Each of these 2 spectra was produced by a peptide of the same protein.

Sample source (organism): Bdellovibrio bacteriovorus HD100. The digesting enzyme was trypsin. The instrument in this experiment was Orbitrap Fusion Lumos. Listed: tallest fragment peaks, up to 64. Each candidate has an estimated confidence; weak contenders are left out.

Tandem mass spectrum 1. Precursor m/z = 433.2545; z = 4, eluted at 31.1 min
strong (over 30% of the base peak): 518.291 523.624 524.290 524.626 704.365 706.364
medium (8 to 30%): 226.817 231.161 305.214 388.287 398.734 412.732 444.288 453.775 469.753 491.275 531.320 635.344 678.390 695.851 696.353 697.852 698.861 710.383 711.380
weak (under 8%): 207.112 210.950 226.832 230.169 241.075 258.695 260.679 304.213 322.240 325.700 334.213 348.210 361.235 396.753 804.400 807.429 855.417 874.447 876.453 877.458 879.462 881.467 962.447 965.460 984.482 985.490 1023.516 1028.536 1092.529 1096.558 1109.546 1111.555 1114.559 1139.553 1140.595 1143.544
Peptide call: (+304.21)-RSFENANK(+304.21)R
Est. probability: 99%
Fragment annotation: b1²⁺ = 231.161, y2²⁺ = 304.213, tag ion = 305.214, b3²⁺ = 348.210, y3²⁺ = 361.235, y4²⁺ = 396.753, b4²⁺ = 412.732, y5²⁺ = 453.775, b5²⁺ = 469.753, y6²⁺ = 518.291, b2-NH3 = 531.320, y8²⁺ = 635.344, b3-NH3 = 678.390, b4-NH3 = 807.429

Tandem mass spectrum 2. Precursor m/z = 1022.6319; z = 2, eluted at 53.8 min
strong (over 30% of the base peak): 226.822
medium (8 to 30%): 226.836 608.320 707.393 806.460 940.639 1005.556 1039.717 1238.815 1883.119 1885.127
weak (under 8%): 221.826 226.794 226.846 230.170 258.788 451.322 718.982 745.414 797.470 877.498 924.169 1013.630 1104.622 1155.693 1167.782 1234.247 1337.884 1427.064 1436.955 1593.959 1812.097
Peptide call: (+304.21)-STDVVAQVGK(+304.21)K(+304.21)
Est. probability: 99%
Fragment annotation: y1 = 451.322, b3 = 608.320, b4 = 707.393, y8²⁺ = 718.982, b10²⁺ = 797.470, b5 = 806.460, b6 = 877.498, y3 = 940.639, b7 = 1005.556, precursor-H2O²⁺ = 1013.630, y4 = 1039.717, b8 = 1104.622, y5 = 1167.782, y6 = 1238.815, y7 = 1337.884, y8 = 1436.955, b10 = 1593.959

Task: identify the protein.
peptidylprolyl isomerase (ppiD, Q6MRQ5).

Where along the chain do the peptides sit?
STDVVAQVGKK (20-30), RSFENANKR (225-233).

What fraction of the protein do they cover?
20/269 residues (7%).